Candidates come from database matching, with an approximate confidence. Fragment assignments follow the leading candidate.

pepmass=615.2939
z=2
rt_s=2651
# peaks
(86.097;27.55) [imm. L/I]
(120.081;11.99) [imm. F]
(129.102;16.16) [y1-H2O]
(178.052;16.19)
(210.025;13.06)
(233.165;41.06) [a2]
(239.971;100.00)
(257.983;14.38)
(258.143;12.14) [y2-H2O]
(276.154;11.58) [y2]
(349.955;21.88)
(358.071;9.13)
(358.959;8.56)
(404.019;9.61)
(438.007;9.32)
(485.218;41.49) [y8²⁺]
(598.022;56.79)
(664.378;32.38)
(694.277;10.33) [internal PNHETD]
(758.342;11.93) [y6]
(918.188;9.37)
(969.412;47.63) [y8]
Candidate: LFPNHETDEK (probable, 90%)
Mods: none
Formula: C54H80N14O19
Calculated monoisotopic mass: 1228.5724 Da
Error: +0.7 ppm
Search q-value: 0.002
Observed mass: 1228.573 Da
Order taken from the database: L1-F2, P3-N4, H5-D8, E9-K10

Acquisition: The sample derives from Pseudomonas aeruginosa PAO1. Digest: trypsin. Instrument = Q Exactive.